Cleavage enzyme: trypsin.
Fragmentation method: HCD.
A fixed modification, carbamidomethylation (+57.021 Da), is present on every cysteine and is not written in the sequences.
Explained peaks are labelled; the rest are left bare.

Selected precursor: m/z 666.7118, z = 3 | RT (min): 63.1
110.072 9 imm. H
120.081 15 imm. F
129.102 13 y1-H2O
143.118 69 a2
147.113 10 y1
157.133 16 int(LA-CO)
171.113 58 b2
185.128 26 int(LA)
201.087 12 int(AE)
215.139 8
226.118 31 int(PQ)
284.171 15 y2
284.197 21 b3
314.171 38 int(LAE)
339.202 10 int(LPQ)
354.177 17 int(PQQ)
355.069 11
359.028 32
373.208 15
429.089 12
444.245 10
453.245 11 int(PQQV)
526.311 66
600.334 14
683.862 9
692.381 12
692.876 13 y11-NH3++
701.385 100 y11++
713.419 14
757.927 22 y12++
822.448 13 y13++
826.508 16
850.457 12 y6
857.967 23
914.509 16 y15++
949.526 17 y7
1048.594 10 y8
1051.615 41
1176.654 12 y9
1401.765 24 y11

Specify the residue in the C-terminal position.
Lysine (K)

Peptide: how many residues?
The peptide is 17 residues long.

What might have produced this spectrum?
AVLAELPQQVVQYFKHK (0.99)